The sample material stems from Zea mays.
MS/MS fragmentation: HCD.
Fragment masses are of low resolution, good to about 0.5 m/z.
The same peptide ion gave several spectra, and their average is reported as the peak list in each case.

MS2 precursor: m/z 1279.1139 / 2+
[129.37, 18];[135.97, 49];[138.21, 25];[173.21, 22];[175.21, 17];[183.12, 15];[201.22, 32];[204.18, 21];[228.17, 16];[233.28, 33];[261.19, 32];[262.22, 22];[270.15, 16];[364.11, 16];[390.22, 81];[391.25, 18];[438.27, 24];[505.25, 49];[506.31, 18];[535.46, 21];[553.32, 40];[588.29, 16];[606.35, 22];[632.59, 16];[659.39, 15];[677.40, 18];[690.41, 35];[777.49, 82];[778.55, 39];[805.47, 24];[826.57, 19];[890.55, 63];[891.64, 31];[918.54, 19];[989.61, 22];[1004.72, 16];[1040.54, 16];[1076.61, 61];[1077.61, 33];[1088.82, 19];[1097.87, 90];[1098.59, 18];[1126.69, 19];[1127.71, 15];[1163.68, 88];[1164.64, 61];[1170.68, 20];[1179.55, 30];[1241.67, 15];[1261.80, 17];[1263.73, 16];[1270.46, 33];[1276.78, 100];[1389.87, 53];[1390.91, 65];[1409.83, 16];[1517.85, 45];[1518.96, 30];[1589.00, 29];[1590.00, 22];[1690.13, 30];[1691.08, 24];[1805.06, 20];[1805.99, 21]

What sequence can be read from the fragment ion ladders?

A precursor at m/z 1279.1139 with charge 2+ means a neutral mass of 2556.213 Da.

y ladder, starting at 19.018 for water plus a proton, read from the C-terminus:
y1 175.21: +156.19 = R
y2 262.22: +87.01 = S
y ion 390.22: +128.00 = possibly K/Q, or A + G
y ion 553.32: +163.10 = Y
y ion 690.41: +137.09 = H
y ion 777.49: +87.08 = S
y ion 890.55: +113.06 = L/I
y ion 989.61: +99.06 = V
y ion 1076.61: +87.00 = S
y ion 1163.68: +87.07 = S
y ion 1276.78: +113.10 = L/I
y ion 1389.87: +113.09 = L/I
y ion 1517.85: +127.98 = K/Q
y ion 1589.00: +71.15 = A
y ion 1690.13: +101.13 = T
y ion 1805.06: +114.93 = D
Spacing between the final y ion and MH+: 752.16 = a gap, not read here

b ions in order from the N-terminus, measured from a proton (1.007):
b2 201.22: +200.21 = possibly A + E, or C + P, or L/I + S, or T + V
b3 364.11: +162.89 = Y
b ion 1040.54: +676.43 = a gap, not read here

Across the two ladders, b 364.11 to the complement of y 1805.06: 389.06 = a gap, not read here

These singly charged ions give only part of the sequence: [gap 200.21]Y[gap 389.06]DTA(K/Q)LLSSVLSHY[gap 128.00]SR. L = Leu or Ile.

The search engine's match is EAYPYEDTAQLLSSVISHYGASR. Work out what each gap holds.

EA weighs 200.080, for the gap of 200.21.
PYE weighs 389.159, for the gap of 389.06.
GA weighs 128.059, for the gap of 128.00.
Calculated mass 2556.213 Da; observed 2556.213 Da.

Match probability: 99%
Peak identities:
| m/z | ion |
|---|---|
| 173.21 | a(2) |
| 175.21 | y(1) |
| 183.12 | b(2)-H2O |
| 201.22 | b(2) |
| 262.22 | y(2) |
| 364.11 | b(3) |
| 390.22 | y(4) |
| 391.25 | y(4) iso1 |
| 553.32 | y(5) |
| 606.35 | b(5)-H2O |
| 690.41 | y(6) |
| 777.49 | y(7) |
| 778.55 | y(7) iso1 |
| 890.55 | y(8) |
| 891.64 | y(8) iso1 |
| 989.61 | y(9) |
| 1040.54 | b(9) |
| 1076.61 | y(10) |
| 1077.61 | y(10) iso1 |
| 1088.82 | y(20)-H2O 2+ |
| 1097.87 | y(20) 2+ |
| 1163.68 | y(11) |
| 1164.64 | y(11) iso1 |
| 1179.55 | y(21) 2+ |
| 1263.73 | b(11)-H2O |
| 1270.46 | prec-H2O 2+ |
| 1276.78 | y(12) |
| 1389.87 | y(13) |
| 1517.85 | y(14) |
| 1518.96 | y(14) iso1 |
| 1589.00 | y(15) |
| 1590.00 | y(15) iso1 |
| 1690.13 | y(16) |
| 1691.08 | y(16) iso1 |
| 1805.06 | y(17) |
| 1805.99 | y(17) iso1 |